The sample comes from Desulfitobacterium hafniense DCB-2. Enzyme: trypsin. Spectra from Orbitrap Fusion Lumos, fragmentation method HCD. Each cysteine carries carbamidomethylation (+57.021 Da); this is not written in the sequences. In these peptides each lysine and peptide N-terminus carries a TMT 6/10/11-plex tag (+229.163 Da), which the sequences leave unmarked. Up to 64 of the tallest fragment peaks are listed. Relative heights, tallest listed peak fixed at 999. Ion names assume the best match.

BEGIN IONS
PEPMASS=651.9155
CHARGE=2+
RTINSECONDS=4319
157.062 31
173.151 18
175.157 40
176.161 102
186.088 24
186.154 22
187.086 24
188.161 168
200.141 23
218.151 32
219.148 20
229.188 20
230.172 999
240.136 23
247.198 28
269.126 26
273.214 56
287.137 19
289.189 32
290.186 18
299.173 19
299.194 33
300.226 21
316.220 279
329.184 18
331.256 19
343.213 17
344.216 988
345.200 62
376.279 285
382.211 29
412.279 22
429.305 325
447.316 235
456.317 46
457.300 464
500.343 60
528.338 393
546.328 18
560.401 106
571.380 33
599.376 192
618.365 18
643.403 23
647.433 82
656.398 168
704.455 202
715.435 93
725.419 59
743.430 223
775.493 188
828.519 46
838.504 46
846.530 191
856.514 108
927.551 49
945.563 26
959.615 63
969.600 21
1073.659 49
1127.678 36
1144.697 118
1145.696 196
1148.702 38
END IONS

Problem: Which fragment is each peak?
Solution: 376.28 = y1, 447.32 = y2, 560.40 = y3, 647.43 = y4, 704.46 = y5, 775.49 = y6, 846.53 = y7, 959.62 = y8, 344.22 = b1, 457.30 = b2, 528.34 = b3, 599.38 = b4, 656.40 = b5, 743.43 = b6, 856.51 = b7, 927.55 = b8, 828.52 = y7-18, 725.42 = b6-18, 838.50 = b7-18, 316.22 = a1, 429.31 = a2, 500.34 = a3, 571.38 = a4, 715.44 = a6, 643.40 = p-17(2+), 287.14 = int(AAGS), 329.18 = int(AGSL), 230.17 = whole tag

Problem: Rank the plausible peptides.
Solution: NIAAGSLAK (99%)

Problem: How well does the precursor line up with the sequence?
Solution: The deviation from the calculated m/z of 651.9109 is +7.0 ppm.

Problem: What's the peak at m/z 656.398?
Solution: That's b5 at m/z 656.398, in other words the first 5 residues (NIAAG), charge 1+.